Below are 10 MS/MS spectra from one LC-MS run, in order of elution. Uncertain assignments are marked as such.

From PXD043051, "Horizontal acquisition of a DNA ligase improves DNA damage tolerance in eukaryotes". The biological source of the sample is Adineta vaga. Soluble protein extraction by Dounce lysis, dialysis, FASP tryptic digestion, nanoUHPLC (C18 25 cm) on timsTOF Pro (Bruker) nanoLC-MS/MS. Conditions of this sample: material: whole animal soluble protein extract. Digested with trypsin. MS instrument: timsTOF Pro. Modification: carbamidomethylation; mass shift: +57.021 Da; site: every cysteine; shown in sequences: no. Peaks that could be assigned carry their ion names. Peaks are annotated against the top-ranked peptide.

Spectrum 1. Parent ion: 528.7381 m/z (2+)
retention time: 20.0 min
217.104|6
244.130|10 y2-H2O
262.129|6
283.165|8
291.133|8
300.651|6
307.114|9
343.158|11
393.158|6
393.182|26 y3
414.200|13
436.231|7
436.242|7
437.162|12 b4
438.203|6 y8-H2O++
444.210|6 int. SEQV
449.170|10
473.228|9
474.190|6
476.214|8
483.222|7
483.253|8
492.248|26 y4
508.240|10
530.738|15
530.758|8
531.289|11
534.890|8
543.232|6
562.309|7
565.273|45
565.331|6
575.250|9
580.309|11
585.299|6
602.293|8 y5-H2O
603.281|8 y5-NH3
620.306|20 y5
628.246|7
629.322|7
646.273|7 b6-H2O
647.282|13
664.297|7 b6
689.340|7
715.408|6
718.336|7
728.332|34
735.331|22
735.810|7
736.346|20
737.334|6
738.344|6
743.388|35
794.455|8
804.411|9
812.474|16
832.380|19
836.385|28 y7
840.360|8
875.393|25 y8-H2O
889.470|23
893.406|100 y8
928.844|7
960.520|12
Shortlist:
#1 YGSEQVMDK - highly likely

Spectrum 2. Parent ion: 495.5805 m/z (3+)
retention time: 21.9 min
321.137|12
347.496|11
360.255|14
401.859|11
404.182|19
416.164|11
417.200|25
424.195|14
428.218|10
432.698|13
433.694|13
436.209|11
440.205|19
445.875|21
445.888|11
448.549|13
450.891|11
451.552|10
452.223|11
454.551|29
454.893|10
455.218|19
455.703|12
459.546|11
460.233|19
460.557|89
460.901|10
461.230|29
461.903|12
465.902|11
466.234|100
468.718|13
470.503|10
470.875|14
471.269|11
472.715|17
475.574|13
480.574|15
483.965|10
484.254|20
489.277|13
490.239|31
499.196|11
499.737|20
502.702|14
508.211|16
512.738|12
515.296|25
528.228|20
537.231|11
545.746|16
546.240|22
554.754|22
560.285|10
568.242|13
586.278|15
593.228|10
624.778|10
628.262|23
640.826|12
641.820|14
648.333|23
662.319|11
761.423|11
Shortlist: none found

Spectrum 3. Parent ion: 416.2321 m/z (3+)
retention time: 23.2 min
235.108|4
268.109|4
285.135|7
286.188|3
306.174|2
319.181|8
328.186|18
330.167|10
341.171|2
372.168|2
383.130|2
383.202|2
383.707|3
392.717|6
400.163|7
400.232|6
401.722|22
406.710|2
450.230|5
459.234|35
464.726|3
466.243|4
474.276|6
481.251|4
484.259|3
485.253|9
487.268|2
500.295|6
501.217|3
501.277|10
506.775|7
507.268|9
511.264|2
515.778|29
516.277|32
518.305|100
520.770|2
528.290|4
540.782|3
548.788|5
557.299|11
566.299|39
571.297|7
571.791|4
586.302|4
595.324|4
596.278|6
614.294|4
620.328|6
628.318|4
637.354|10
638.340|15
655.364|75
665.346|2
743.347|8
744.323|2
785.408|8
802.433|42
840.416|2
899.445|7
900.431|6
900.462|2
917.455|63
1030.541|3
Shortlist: unidentified
A peptide near this m/z would explain some peaks: LTLDFHTNKR/3 at m/z 415.56, with y4 (518.305); y5 (655.364); y6 (802.433); y7 (917.455); y8 (1030.541)

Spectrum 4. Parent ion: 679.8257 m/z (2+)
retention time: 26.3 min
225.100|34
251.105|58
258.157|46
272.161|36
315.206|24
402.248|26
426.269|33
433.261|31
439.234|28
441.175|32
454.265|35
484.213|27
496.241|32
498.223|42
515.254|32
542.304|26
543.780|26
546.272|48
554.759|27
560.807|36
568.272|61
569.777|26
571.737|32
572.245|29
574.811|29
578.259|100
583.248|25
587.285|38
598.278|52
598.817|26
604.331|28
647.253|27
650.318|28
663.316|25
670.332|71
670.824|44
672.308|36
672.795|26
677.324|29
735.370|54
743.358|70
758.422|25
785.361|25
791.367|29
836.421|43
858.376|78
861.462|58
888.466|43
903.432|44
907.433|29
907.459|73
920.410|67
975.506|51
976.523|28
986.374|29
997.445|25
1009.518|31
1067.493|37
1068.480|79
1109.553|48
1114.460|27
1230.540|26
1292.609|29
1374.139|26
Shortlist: none found

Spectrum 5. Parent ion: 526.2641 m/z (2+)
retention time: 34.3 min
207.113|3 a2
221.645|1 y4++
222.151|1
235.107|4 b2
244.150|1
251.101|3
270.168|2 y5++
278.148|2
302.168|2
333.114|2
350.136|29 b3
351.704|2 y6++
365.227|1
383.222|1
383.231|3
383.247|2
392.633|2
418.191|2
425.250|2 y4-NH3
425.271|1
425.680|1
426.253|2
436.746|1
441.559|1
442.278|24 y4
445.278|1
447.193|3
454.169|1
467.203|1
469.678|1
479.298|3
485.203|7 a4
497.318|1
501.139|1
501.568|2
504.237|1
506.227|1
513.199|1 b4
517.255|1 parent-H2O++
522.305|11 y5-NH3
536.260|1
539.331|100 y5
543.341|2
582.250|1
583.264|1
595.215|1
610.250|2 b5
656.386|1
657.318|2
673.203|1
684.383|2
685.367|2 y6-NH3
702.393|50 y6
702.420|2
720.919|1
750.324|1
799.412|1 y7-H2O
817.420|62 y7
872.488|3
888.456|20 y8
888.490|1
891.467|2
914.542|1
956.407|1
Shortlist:
#1 YADYPPLGR - highly likely

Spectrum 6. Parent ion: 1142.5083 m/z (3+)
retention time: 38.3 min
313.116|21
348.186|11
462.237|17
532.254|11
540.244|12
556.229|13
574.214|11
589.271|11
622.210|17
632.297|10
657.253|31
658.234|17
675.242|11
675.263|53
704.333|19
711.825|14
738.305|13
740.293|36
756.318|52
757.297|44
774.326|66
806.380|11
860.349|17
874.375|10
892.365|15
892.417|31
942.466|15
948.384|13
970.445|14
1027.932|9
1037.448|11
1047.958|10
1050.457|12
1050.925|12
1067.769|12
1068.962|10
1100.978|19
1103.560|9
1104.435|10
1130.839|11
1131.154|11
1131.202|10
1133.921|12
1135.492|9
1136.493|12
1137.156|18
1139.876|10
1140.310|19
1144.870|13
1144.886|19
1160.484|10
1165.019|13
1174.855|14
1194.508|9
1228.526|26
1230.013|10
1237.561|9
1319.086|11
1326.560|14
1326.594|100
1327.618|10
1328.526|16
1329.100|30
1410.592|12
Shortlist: no reliable match

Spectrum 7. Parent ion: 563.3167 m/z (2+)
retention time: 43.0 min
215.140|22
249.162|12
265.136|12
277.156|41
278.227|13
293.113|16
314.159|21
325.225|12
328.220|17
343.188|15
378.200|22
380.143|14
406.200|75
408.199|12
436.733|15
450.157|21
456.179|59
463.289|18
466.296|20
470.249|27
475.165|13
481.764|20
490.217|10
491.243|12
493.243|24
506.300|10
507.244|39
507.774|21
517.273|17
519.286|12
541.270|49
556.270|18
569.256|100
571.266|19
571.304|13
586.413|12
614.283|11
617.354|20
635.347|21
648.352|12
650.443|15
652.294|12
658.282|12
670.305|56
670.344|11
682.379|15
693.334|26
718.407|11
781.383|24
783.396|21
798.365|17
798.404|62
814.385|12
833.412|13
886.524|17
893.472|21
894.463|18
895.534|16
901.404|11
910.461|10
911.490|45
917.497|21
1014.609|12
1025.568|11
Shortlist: unidentified

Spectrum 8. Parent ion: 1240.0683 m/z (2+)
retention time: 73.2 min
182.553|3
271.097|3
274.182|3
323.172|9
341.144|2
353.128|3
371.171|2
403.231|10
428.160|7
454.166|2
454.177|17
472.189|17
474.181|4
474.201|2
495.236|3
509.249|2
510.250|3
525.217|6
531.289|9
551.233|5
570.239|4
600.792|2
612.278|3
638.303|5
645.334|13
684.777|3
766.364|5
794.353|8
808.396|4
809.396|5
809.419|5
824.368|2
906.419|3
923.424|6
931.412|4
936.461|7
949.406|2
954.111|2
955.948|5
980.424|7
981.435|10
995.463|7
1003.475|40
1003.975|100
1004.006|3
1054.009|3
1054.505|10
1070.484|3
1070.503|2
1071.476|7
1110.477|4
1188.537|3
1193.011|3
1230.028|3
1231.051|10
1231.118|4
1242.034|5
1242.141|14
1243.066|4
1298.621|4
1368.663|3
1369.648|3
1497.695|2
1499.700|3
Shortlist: not identified

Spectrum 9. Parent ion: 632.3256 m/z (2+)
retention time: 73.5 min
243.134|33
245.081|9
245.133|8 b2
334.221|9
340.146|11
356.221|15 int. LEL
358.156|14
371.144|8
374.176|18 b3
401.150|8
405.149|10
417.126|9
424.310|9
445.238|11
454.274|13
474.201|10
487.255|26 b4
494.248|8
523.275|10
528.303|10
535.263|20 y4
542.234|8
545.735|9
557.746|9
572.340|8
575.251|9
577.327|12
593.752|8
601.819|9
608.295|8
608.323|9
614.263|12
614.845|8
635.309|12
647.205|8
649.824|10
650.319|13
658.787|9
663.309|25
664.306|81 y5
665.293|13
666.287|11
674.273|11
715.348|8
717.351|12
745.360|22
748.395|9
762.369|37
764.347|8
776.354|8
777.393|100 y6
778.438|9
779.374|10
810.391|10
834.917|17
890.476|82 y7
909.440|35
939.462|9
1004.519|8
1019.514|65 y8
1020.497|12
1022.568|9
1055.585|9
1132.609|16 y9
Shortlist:
#1 MLELLEQMTR - highly likely

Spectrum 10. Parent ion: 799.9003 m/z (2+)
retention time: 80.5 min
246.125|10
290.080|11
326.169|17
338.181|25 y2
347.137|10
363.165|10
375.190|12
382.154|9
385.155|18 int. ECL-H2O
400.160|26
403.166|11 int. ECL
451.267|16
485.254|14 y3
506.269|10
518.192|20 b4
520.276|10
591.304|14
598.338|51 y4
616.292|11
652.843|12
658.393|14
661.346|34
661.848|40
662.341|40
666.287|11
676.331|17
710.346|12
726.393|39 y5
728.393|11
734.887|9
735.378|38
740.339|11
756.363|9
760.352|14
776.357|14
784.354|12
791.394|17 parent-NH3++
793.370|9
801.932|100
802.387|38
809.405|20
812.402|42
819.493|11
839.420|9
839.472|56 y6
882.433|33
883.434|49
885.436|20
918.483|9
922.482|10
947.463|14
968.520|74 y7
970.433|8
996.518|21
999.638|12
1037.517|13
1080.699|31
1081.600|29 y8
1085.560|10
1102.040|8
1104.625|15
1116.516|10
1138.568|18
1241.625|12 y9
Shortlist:
#1 LDECLELQLFYR - almost certain